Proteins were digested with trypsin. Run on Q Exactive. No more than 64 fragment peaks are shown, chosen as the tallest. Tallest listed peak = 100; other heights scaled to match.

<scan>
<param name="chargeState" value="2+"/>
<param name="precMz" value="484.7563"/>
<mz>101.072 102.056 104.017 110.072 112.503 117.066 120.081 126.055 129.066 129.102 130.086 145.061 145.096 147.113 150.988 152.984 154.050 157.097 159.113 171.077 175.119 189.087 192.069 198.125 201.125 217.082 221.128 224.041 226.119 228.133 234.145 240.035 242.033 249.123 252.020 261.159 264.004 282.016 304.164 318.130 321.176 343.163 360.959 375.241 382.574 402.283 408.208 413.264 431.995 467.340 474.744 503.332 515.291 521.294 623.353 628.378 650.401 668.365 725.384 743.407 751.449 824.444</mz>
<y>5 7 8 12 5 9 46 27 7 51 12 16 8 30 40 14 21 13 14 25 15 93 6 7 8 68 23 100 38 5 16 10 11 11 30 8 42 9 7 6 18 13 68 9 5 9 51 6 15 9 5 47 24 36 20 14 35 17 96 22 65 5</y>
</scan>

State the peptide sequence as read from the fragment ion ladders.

With a charge of 2+, the precursor at m/z 484.7563 amounts to 967.498 Da as a neutral molecule.

Take water plus a proton (19.018) as the start and read the y series from the C-terminus:
y1 147.113: +128.095 = K
y2 234.145: +87.032 = S
y3 321.176: +87.031 = S
y4 408.208: +87.032 = S
y5 521.294: +113.086 = L/I
y6 668.365: +147.071 = F
y7 725.384: +57.019 = G
y8 824.444: +99.060 = V
From the last y ion to the whole peptide (MH+): 144.06 = a gap that may be G + S (this step gives no order)

From these steps alone: <gap 144.06>VGFLSSSK. Each L may be isoleucine.

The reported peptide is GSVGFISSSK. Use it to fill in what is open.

144.06 Da is GS, whose residues add up to 144.053.
Whole peptide: calculated 967.497 Da, measured 967.498.

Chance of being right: 0.99
Peak annotations: [(725.384, "y7"), (129.102, "y1-H2O"), (408.208, "y4"), (120.081, "imm F"), (226.119, "b3-H2O"), (521.294, "y5"), (147.113, "y1"), (321.176, "y3"), (668.365, "y6"), (234.145, "y2"), (145.061, "b2"), (130.086, "y1-NH3"), (117.066, "a2"), (304.164, "VGF internal"), (824.444, "y8")]